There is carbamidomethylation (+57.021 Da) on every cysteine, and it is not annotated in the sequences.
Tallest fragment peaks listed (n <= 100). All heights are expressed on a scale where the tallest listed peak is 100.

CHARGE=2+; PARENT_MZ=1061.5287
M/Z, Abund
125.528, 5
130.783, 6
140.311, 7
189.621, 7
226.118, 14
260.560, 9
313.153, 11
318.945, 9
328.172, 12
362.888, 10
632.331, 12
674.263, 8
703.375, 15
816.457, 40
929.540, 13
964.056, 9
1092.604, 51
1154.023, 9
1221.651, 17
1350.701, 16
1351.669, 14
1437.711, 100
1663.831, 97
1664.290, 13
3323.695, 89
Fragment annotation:
632.331: y5
703.375: y6 +A
816.457: y7 +L
929.540: y8 +I
1092.604: y9 +Y
1221.651: y10 +E
1350.701: y11 +E
1437.711: y12 +S
328.172: b3-H2O
226.118: internal PQ
313.153: internal PQS
Match: MTLNPQSEEYILAENTLR
ID confidence: fairly high, 90%
Calculated monoisotopic mass: 2121.0412 Da; Backbone bonds with an ion: 8 of 17; Observed mass: 2121.043 Da

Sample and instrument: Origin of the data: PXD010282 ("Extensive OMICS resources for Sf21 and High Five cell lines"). The study's record names Spodoptera frugiperda and Trichoplusia ni. Recorded for this sample: strain: High Five; material: cells; extract: tryptic peptides, high pH reversed-phase prefractionated; method: MaxQuant Andromeda peak list, HCD FTMS. Digestion of the proteins employed trypsin. Fragment peaks have been charge-reduced to 1+ wherever their charge could be determined.